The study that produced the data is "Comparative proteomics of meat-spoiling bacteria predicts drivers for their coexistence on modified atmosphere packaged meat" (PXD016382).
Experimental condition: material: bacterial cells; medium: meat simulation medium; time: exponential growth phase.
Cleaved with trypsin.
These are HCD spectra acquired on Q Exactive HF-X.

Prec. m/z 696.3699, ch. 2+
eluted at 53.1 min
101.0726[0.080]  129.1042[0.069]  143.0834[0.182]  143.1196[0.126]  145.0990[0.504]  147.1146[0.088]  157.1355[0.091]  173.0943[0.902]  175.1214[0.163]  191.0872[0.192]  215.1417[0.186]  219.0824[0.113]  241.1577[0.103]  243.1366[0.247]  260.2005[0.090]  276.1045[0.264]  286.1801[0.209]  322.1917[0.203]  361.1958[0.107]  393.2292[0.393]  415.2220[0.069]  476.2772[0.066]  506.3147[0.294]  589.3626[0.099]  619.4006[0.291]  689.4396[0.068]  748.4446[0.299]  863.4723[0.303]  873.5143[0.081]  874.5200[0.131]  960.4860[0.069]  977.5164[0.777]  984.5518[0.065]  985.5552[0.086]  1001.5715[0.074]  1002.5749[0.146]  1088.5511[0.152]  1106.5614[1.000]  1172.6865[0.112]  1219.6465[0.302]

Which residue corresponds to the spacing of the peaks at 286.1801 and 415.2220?
The gap amounts to 129.0419; the matching residue is glutamate (E) at residue mass 129.0426.

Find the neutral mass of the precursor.
Neutral mass = 2 × (m/z − 1.00728) = 1390.725 Da.

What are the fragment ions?
y(1) +R (175.1214), y(2) +F (322.1917), y(3) +A (393.2292), y(4) +L (506.3147), y(5) +L (619.4006), y(6) +E (748.4446), y(7) +D (863.4723), y(8) +N (977.5164), y(9) +E (1106.5614), y(10) +I (1219.6465), b(2) +TA (173.0943), b(3) +I (286.1801), b(4) +E (415.2220), y(8)-NH3 (960.4860), y(9)-H2O (1088.5511), a(2) (145.0990), int(IE-CO) (215.1417), int(IE) (243.1366)

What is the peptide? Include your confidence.
TAIENDELLAFR
Est. probability: 99%
Competing matches: none close
Looks chimeric with: SMGIQNAVLTDLK [z=2] - y(1) (147.1146), b(2) (219.0824), y(2) (260.2005), b(3) (276.1045), y(4) (476.2772), y(5) (589.3626), y(8) (873.5143), y(9) (1001.5715)